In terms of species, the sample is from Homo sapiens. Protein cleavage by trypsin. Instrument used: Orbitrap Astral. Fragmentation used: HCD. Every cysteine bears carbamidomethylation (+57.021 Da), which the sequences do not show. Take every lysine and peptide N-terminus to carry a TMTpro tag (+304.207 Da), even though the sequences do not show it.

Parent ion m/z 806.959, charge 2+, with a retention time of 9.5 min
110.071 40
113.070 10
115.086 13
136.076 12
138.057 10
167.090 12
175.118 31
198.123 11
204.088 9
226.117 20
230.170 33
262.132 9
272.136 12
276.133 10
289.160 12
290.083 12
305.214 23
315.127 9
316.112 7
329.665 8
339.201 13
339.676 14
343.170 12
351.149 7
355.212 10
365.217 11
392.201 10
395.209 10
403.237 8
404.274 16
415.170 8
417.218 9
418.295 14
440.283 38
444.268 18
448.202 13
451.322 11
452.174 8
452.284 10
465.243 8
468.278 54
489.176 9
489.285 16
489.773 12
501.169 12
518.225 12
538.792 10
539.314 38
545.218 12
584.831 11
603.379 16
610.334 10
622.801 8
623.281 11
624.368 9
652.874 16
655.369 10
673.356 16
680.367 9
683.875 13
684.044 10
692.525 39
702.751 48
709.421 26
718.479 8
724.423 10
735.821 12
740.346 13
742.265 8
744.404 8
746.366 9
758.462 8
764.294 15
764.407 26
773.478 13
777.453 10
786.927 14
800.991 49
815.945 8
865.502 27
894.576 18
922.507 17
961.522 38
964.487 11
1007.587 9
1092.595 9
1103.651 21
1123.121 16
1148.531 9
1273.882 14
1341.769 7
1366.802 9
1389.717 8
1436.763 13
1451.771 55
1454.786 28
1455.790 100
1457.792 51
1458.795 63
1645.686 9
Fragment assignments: 468.278 (b1), 539.314 (b2), 440.283 (a1), 961.522 (y9), 175.118 (y1), 865.502 (b6), 709.421 (b4), 305.214 (cleaved tag), 136.076 (imm(Y)), 289.160 (y2), 272.136 (y2-NH3), 417.218 (y3)
Best hit: YAIGVGLAFQNR
ID confidence: 99%
Chemical formula: C68[13C]7H118N18[15N]2O19
Theoretical neutral mass: 1611.9058 Da
Share of listed intensity explained: 19%
Taxon: Homo sapiens